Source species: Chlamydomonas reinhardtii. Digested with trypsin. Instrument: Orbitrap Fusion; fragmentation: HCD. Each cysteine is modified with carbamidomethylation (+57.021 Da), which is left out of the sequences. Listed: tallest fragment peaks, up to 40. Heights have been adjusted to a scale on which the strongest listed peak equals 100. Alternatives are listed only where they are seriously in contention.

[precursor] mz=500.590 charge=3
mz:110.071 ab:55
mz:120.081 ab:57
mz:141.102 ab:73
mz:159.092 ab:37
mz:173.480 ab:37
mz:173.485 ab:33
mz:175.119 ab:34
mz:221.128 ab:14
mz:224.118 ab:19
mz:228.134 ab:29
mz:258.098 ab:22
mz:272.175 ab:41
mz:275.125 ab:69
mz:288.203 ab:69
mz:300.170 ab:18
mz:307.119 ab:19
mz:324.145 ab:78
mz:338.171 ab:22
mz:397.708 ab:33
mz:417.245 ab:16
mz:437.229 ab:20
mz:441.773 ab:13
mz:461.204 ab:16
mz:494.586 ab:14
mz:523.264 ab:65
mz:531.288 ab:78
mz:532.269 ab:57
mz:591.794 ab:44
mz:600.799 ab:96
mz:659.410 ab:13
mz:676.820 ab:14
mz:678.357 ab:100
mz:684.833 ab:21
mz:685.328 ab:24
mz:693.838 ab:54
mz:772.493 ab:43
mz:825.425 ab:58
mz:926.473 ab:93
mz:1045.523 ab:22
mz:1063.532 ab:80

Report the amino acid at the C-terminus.
The residue is arginine (R).

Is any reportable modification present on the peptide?
No, none.

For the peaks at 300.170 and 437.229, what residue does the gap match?
The gap is 137.059, which matches histidine (H), residue mass 137.059.

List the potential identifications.
IWHHTFFNELR
Confidence: high, 99%

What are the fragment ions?
678.36 -> y5 | 600.80 -> y9++ | 926.47 -> y7 | 1063.53 -> y8 | 531.29 -> y4 | 324.15 -> internal-WH | 288.20 -> y2 | 275.13 -> internal-HH | 523.26 -> y8-H2O++ | 825.43 -> y6 | 532.27 -> y8++ | 120.08 -> immonium F | 110.07 -> immonium H | 693.84 -> y10++ | 591.79 -> y9-H2O++ | 272.18 -> a2 | 159.09 -> immonium W | 175.12 -> y1 | 685.33 -> y10-NH3++ | 338.17 -> b5++ | 1045.52 -> y8-H2O | 684.83 -> y10-H2O++ | 437.23 -> b3 | 300.17 -> b2 | 417.25 -> y3 | 461.20 -> internal-WHH | 494.59 -> p-H2O+++